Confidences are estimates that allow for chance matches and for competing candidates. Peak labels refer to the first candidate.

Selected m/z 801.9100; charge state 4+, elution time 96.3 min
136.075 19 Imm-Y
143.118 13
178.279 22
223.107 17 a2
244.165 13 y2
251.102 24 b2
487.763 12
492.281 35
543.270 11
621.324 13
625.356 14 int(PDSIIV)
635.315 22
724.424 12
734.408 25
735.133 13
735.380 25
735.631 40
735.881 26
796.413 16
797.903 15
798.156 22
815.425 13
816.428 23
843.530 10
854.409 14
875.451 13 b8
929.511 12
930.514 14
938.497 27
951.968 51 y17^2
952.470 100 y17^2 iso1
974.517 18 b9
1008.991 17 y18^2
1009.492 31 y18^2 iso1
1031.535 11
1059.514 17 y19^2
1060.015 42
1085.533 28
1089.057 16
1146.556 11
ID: YSPDSIIVVLTNPVDAMTYAVYKESGFPK [0.90]
Modifications: none; Molecular formula: C148H226N32O45S; Matched intensity: 38%; Cleavages seen: 7 of 28; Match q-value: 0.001; Protein's organism: Bacillus subtilis

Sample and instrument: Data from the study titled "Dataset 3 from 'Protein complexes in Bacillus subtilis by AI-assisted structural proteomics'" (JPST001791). The sample was sourced from Bacillus subtilis subsp. subtilis str. 168. Conditions of this sample: strain: 168; material: cells, soluble proteome; treatment: in-cell crosslinking with DSSO; extract: crosslinked peptides enriched by cation exchange and size exclusion chromatography. Digestion was done with trypsin. The instrument used was Orbitrap Fusion Lumos.